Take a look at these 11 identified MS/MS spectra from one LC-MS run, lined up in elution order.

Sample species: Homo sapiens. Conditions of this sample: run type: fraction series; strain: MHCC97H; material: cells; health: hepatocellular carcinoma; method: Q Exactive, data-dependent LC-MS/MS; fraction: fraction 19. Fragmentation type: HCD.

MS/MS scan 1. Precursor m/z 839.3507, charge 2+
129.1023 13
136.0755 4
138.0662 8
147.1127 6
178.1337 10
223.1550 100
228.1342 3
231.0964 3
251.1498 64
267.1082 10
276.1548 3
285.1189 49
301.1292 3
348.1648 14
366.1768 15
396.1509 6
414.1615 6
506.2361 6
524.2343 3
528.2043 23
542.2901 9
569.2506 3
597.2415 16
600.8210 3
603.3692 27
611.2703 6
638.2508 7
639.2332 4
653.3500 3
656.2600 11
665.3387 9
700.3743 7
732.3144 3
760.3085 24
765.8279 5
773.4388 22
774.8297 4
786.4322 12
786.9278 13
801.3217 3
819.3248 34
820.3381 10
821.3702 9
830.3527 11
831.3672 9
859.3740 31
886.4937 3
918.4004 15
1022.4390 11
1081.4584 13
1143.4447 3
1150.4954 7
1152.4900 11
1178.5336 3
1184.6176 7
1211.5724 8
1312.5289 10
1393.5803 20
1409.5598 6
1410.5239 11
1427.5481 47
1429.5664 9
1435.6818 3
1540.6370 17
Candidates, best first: {"HIDC[Carbamidomethyl]AYVYQNEHE": 0.99}
Chemical formula: C72H100N20O25S | Order taken from the database: none
Ions assigned:
- a(2), 223.1550
- b(2), 251.1498
- y(2), 285.1189
- y(11), 1427.5481
- y(6), 819.3248
- b(7), 859.3740
- b(6), 760.3085
- y(4), 528.2043
- b(11), 1393.5803
- y(12), 1540.6370
- b(5), 597.2415
- b(3), 366.1768
- y(7), 918.4004
- b(3)-H2O, 348.1648
- y(8), 1081.4584
- parent-H2O^2, 830.3527
- b(8), 1022.4390
- y(11)-NH3, 1410.5239
- y(9), 1152.4900
- y(5), 656.2600
- y(2)-H2O, 267.1082
- y(10), 1312.5289
- b(9), 1150.4954
- y(5)-H2O, 638.2508
- y(3)-H2O, 396.1509
- y(3), 414.1615
- b(12)^2, 765.8279
- Imm-Y, 136.0755
- y(5)-NH3, 639.2332
- a(6), 732.3144
- y(6)-H2O, 801.3217
- a(5), 569.2506

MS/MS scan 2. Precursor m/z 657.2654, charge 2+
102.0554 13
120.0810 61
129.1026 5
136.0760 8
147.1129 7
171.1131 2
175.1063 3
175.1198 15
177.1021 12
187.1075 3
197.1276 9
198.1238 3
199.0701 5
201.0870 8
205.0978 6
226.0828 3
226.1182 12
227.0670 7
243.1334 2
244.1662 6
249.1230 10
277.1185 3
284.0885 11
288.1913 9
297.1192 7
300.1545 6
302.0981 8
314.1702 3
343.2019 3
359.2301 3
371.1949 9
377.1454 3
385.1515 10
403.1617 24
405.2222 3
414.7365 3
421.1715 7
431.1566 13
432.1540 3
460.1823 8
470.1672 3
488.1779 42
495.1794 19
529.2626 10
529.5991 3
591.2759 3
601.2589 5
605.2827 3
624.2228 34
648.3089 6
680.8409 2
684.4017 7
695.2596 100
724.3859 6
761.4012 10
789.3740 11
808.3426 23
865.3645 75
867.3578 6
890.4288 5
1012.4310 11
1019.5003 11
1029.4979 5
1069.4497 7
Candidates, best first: {"EN[Deamidated]GFGLAEC[Carbamidomethyl]C[Carbamidomethyl]R": 0.99}
Chemical formula: C52H80N16O20S2 | Order taken from the database: E1-N2
Ions assigned:
- y(5), 695.2596
- y(7), 865.3645
- Imm-F, 120.0810
- b(5)-H2O, 488.1779
- y(4), 624.2228
- y(6), 808.3426
- y(3), 495.1794
- y(1), 175.1198
- b(4)-H2O, 431.1566
- a(1), 102.0554
- int(GF-CO), 177.1021
- y(8), 1012.4310
- b(3)-H2O, 284.0885
- int(GLAE), 371.1949
- int(AE), 201.0870
- b(3), 302.0981
- y(9), 1069.4497
- b(2)-H2O, 227.0670
- int(GF), 205.0978
- b(6)-H2O, 601.2589
- int(N[Deamidated]GFG), 377.1454
- int(LAE), 314.1702
- int(GL), 171.1131

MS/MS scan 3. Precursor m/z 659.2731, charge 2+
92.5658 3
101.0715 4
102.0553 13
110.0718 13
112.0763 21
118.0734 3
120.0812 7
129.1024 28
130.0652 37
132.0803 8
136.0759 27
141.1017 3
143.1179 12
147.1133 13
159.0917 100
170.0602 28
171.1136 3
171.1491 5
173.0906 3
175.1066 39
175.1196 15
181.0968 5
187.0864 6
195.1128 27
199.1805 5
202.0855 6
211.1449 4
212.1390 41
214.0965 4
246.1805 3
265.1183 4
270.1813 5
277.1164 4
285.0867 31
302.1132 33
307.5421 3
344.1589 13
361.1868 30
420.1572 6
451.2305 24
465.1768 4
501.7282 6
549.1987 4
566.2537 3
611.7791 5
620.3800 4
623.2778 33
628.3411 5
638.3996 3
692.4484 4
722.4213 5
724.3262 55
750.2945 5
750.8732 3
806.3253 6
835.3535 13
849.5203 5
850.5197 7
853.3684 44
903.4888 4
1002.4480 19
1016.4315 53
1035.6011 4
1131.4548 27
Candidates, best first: {"WDYETGDFER": 0.99}
Chemical formula: C59H76N14O21 | Order taken from the database: F8-E9
Ions assigned:
- Imm-W, 159.0917
- y(6), 724.3262
- y(8), 1016.4315
- y(7), 853.3684
- b(2), 302.1132
- y(5), 623.2778
- Imm-Y, 136.0759
- y(9), 1131.4548
- y(3), 451.2305
- y(1), 175.1196
- Imm-E, 102.0553
- y(7)-H2O, 835.3535
- Imm-F, 120.0812
- int(FE), 277.1164
- b(3), 465.1768
- y(4), 566.2537

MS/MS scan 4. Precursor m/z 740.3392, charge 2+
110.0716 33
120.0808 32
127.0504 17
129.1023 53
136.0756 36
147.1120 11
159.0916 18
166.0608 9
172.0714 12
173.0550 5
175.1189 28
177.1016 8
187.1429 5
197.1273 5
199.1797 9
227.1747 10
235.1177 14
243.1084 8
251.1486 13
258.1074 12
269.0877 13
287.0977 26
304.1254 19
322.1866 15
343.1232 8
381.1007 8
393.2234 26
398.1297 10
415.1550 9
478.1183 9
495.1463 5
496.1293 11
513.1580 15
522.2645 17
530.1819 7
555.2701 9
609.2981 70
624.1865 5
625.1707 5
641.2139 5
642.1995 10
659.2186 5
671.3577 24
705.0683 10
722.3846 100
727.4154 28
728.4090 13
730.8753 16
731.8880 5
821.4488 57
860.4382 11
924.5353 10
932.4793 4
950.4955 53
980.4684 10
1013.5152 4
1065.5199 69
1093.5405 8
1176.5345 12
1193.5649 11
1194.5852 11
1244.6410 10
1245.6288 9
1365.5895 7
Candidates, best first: {"N[Deamidated]GNQDEVLSEAFR": 0.90, "NGN[Deamidated]QDEVLSEAFR": 0.10}
Chemical formula: C61H94N18O25 | Order taken from the database: N1-G2
Ions assigned, assuming the first:
- y(6), 722.3846
- y(5), 609.2981
- y(9), 1065.5199
- y(7), 821.4488
- y(8), 950.4955
- Imm-F, 120.0808
- y(1), 175.1189
- y(3), 393.2234
- b(3), 287.0977
- y(4), 522.2645
- b(5)-NH3, 513.1580
- y(2), 322.1866
- b(3)-H2O, 269.0877
- int(GN), 172.0714
- y(10), 1193.5649
- b(6)-NH3, 642.1995
- b(4)-NH3, 398.1297
- b(4), 415.1550
- int(NQ), 243.1084
- b(5), 530.1819
- b(6), 659.2186
- b(2), 173.0550
- b(6)-H2O, 641.2139
- y(8)-H2O, 932.4793

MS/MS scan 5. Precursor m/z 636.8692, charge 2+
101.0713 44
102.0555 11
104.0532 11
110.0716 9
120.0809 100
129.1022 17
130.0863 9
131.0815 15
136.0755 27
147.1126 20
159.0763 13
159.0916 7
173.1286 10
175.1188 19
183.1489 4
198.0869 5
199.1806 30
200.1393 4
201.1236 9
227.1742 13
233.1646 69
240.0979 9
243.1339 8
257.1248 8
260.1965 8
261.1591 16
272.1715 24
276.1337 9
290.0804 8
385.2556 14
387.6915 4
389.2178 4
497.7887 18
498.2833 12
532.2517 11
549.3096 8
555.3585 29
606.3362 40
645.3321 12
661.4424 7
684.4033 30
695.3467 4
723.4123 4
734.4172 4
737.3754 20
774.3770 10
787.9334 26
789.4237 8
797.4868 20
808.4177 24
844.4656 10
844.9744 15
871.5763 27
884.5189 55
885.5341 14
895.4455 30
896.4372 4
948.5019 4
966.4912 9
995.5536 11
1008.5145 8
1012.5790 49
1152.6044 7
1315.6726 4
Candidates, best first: {"FIQSLEGLLPR": 0.99}
Chemical formula: C59H97N15O16 | Order taken from the database: F1-I2, G7-L8
Ions assigned:
- Imm-F, 120.0809
- a(2), 233.1646
- y(8), 884.5189
- y(9), 1012.5790
- Imm-Q, 101.0713
- int(LL-CO), 199.1806
- y(6), 684.4033
- y(5), 555.3585
- y(2), 272.1715
- y(7), 797.4868
- y(1), 175.1188
- y(9)-H2O^2, 497.7887
- b(2), 261.1591
- y(3), 385.2556
- int(LL), 227.1742
- y(9)-NH3^2, 498.2833
- y(9)-NH3, 995.5536
- Imm-E, 102.0555
- int(SL-CO), 173.1286
- int(SL), 201.1236
- int(LE), 243.1339
- b(3), 389.2178

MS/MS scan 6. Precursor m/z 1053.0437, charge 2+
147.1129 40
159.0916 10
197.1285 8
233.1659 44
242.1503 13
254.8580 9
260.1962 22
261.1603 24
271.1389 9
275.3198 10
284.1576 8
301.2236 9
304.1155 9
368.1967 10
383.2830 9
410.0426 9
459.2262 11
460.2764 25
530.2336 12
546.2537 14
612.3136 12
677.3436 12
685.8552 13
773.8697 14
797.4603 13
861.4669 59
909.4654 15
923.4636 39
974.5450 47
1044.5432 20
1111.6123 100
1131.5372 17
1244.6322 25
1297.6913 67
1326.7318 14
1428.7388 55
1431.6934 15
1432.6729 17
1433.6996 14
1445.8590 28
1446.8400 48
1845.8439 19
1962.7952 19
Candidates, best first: {"FLSESLMWHISSQVAELK": 0.99}
Chemical formula: C96H149N23O28S | Order taken from the database: F1-L2, S3-L6, S11-Q13, A15-E16
Ions assigned:
- y(10), 1111.6123
- y(11), 1297.6913
- y(8), 861.4669
- y(12), 1428.7388
- y(9), 974.5450
- a(2), 233.1659
- y(1), 147.1129
- b(16)^2, 923.4636
- y(4), 460.2764
- b(10), 1244.6322
- b(2), 261.1603
- y(2), 260.1962
- parent-NH3^2, 1044.5432
- b(9), 1131.5372
- b(13)^2, 773.8697
- b(5)-H2O, 546.2537
- b(6), 677.3436
- b(4)-H2O, 459.2262
- Imm-W, 159.0916
- int(SES), 304.1155

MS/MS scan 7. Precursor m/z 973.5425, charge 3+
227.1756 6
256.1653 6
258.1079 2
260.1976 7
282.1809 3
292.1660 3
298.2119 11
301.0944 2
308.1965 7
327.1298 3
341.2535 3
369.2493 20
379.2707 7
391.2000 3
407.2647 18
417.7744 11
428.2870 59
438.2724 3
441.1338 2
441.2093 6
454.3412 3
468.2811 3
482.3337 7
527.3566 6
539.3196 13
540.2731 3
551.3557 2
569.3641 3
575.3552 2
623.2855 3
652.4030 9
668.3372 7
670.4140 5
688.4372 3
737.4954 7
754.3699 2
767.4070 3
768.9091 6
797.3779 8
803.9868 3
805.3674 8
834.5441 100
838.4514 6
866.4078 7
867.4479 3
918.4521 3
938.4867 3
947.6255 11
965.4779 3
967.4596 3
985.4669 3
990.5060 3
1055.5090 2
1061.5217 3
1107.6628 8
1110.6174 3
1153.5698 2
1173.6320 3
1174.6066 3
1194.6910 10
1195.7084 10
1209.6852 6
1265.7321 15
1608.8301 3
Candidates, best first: {"LIAALSTPSQQVQESVASC[Carbamidomethyl]LPPLVPAIK picked at isotope +1": 0.90}
Chemical formula: C130H221N33O40S | Order taken from the database: P8-Q11, Q13-V16, P22-L23, P25-A26, I27-K28
Ions assigned:
- y(8), 834.5441
- y(4), 428.2870
- b(4), 369.2493
- int(PPLV), 407.2647
- y(12), 1265.7321
- b(3), 298.2119
- y(8)^2, 417.7744
- y(9), 947.6255
- y(11), 1194.6910
- b(7)-H2O, 652.4030
- y(10), 1107.6628
- int(LPP), 308.1965
- y(7), 737.4954
- b(5), 482.3337
- y(2), 260.1976
- int(PSQQVQ), 668.3372
- y(5), 527.3566
- b(12), 1209.6852
- int(IAA), 256.1653
- int(PSQQ), 441.2093
- b(2), 227.1756
- b(7), 670.4140
- b(6), 569.3641
- b(11), 1110.6174
- int(PAI), 282.1809
- a(5), 454.3412
- a(4), 341.2535
- b(6)-H2O, 551.3557
- int(PPLVPA), 575.3552
- int(QE), 258.1079

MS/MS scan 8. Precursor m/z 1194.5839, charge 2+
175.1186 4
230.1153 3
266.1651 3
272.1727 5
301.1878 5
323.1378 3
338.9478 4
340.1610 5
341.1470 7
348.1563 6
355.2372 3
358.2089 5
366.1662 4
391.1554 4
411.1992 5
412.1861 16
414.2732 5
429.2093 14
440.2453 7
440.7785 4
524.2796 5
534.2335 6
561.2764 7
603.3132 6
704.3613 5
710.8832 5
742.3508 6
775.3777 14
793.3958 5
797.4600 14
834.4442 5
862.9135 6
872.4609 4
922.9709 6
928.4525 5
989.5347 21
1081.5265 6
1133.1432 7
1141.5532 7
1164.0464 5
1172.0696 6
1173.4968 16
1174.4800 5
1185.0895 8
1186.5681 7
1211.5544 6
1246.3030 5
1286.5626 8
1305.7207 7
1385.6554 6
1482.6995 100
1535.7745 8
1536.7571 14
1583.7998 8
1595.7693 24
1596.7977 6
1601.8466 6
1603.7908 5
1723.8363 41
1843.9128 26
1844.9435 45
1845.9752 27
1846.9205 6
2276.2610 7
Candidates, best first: {"TYTWLGALPVLHC[Carbamidomethyl]C[Carbamidomethyl]MELAPR": 0.90}
Chemical formula: C107H166N28O28S3 | Order taken from the database: T1-T3, W4-L5, G6-A7, H12-A18
Ions assigned:
- y(12), 1482.6995
- y(15), 1723.8363
- y(13), 1595.7693
- y(9), 1173.4968
- b(7)-H2O, 775.3777
- y(10), 1286.5626
- y(11), 1385.6554
- b(4)-H2O, 534.2335
- b(3)-H2O, 348.1563
- y(2), 272.1727
- b(7), 793.3958
- b(3), 366.1662
- y(1), 175.1186

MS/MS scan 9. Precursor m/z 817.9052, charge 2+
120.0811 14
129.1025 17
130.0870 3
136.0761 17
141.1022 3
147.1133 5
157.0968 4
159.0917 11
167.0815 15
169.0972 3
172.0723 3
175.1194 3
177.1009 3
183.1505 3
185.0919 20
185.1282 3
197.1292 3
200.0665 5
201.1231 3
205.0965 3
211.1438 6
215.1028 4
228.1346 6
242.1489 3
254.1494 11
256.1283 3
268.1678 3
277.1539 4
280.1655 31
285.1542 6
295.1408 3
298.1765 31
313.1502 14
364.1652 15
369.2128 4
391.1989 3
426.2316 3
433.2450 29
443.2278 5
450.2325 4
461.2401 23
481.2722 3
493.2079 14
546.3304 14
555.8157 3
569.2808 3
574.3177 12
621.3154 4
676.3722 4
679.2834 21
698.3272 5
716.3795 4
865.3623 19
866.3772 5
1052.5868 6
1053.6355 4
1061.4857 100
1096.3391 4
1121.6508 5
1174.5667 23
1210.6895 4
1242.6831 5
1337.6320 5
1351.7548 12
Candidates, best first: {"PSLYLPVWWEC[Carbamidomethyl]GK": 0.99}
Chemical formula: C79H111N17O19S | Order taken from the database: P1-S2, P6-V7, C11-G12
Ions assigned:
- y(8), 1061.4857
- b(3)-H2O, 280.1655
- b(3), 298.1765
- a(4), 433.2450
- b(4), 461.2401
- y(9), 1174.5667
- y(5), 679.2834
- b(2), 185.0919
- y(6), 865.3623
- Imm-Y, 136.0761
- y(1)-H2O, 129.1025
- b(2)-H2O, 167.0815
- y(3), 364.1652
- a(5), 546.3304
- y(4), 493.2079
- b(5), 574.3177
- Imm-W, 159.0917
- int(LP), 211.1438
- y(10), 1337.6320
- b(4)-H2O, 443.2278
- y(1), 147.1133
- int(PVWWE), 698.3272
- a(2), 157.0968
- int(LY), 277.1539
- int(LP-CO), 183.1505
- int(PV), 197.1292
- int(SL), 201.1231
- y(1)-NH3, 130.0870

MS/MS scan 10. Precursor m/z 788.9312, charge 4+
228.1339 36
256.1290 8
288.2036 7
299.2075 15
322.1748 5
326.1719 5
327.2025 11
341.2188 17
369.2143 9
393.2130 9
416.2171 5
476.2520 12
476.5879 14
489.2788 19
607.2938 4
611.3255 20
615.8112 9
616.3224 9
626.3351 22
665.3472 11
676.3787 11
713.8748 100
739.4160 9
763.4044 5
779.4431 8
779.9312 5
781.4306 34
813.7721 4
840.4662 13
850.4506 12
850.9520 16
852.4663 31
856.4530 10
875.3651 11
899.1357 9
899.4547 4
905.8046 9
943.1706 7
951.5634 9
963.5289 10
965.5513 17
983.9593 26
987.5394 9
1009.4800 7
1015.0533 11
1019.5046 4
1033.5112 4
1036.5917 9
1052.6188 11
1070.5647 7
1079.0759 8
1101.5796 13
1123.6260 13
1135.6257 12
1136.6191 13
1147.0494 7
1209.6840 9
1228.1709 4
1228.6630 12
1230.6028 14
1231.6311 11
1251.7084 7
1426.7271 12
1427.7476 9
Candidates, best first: {"VGAVLEQGQLQNTLHAQLQSALAGLGHEIR picked at isotope +1": 0.90}
Chemical formula: C136H227N43O43 | Order taken from the database: V1-A3, L5-Q7, G8-Q9, N12-L14, H15-L18, G24-L25, G26-E28, I29-R30
Ions assigned:
- b(3), 228.1339
- y(7), 781.4306
- y(8), 852.4663
- y(12)^2, 626.3351
- y(5), 611.3255
- y(9), 965.5513
- int(GAVL), 341.2188
- y(16)^2, 850.9520
- a(4), 299.2075
- b(11), 1123.6260
- y(23)^2 iso1, 1228.6630
- y(21)^2, 1135.6257
- b(4), 327.2025
- b(19)^2, 1015.0533
- y(10), 1036.5917
- y(20)^2, 1079.0759
- y(20)-NH3^2, 1070.5647
- y(2), 288.2036
- y(23)^2, 1228.1709

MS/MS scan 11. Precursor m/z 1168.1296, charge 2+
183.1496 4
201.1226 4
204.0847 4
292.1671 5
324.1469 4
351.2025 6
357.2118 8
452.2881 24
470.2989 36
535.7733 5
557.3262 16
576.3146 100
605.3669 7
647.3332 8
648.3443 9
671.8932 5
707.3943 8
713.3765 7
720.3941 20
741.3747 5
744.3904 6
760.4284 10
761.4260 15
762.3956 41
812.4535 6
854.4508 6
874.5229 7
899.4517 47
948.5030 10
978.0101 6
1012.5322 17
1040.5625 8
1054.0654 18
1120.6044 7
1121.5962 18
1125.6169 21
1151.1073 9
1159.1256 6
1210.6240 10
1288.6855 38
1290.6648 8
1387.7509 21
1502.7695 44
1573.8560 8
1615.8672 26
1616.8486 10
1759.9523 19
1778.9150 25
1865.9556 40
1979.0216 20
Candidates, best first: {"DLKLSYLDVYLIHWPQGFK": 0.99}
Chemical formula: C114H167N25O28 | Order taken from the database: D1-L2, P15-Q16, G17-K19
Ions assigned:
- y(5), 576.3146
- y(7), 899.4517
- y(12), 1502.7695
- y(6), 762.3956
- y(15), 1865.9556
- y(10), 1288.6855
- b(4), 470.2989
- y(13), 1615.8672
- y(14), 1778.9150
- b(4)-H2O, 452.2881
- y(9), 1125.6169
- y(11), 1387.7509
- b(6), 720.3941
- y(16), 1979.0216
- b(14), 1759.9523
- y(17)^2, 1054.0654
- y(8), 1012.5322
- b(5), 557.3262
- b(8), 948.5030
- b(10), 1210.6240
- b(13), 1573.8560
- b(3), 357.2118
- parent-H2O^2, 1159.1256
- y(3), 351.2025
- a(2), 201.1226
- int(HW), 324.1469